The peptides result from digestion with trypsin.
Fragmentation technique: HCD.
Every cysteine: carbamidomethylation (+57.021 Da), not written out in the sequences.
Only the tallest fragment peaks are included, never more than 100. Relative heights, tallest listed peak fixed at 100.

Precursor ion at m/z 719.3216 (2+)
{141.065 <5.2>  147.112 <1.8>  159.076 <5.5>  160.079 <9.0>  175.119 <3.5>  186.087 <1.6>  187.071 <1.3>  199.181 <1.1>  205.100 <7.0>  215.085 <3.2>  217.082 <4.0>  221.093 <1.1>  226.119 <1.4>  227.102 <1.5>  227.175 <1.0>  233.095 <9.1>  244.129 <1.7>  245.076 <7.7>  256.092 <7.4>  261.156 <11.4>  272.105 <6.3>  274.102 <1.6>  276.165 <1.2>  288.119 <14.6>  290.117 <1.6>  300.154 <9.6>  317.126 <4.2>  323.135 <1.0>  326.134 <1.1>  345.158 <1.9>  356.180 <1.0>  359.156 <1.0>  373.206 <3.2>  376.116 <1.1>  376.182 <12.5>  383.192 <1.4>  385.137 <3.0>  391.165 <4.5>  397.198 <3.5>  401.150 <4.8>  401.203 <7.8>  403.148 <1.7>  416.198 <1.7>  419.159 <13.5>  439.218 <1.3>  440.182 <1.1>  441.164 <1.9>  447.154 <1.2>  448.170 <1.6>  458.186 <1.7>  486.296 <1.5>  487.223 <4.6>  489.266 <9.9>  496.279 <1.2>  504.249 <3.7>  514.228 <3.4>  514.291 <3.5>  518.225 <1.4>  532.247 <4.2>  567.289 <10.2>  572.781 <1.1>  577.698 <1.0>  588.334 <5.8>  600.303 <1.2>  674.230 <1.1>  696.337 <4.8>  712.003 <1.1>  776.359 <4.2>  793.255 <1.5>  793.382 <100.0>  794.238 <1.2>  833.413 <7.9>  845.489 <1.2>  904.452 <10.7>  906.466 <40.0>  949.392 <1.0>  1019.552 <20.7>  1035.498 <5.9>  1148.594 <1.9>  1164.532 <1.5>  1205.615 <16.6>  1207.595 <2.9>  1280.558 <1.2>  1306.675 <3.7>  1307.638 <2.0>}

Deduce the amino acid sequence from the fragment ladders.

The precursor at m/z 719.3216 with charge 2+ has a neutral mass of 1436.629 Da.

y series read C-terminus first; origin at water plus a proton (19.018):
y1 147.112: +128.094 = K
y2 261.156: +114.044 = N
y3 376.182: +115.026 = D
y4 489.266: +113.084 = L/I
y5 588.334: +99.068 = V
y7 833.413: +245.079 = a gap, perhaps M + N
y8 904.452: +71.039 = A
y9 1035.498: +131.046 = M
y10 1164.532: +129.034 = E
Subtracting the last y ion from MH+: 273.10 = a gap, perhaps C(+57.02) + L/I, or S + W

b ladder from the N-terminus, baseline proton = 1.007:
b2 159.076: +158.069 = a gap, perhaps A + S, or G + T
b3 274.102: +115.026 = D
b4 403.148: +129.046 = E

So far the sequence reads {158.069}DEMA{245.079}VLDNK, with masses in place of the unread parts. L = Leu or Ile.

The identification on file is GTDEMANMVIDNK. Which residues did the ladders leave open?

GT accounts for the 158.069 gap (calc. 158.069).
NM accounts for the 245.079 gap (calc. 245.083).
The peptide's calculated mass is 1436.628 Da.

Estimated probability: 99%
Annotation: 141.07 [b_2-H2O+] | 147.11 [y_1+] | 159.08 [b_2+] | 244.13 [y_2-NH3+] | 256.09 [b_3-H2O+] | 261.16 [y_2+] | 274.10 [b_3+] | 359.16 [y_3-NH3+] | 376.18 [y_3+] | 385.14 [b_4-H2O+] | 403.15 [b_4+] | 489.27 [y_4+] | 588.33 [y_5+] | 833.41 [y_7+] | 904.45 [y_8+] | 1035.50 [y_9+] | 1164.53 [y_10+]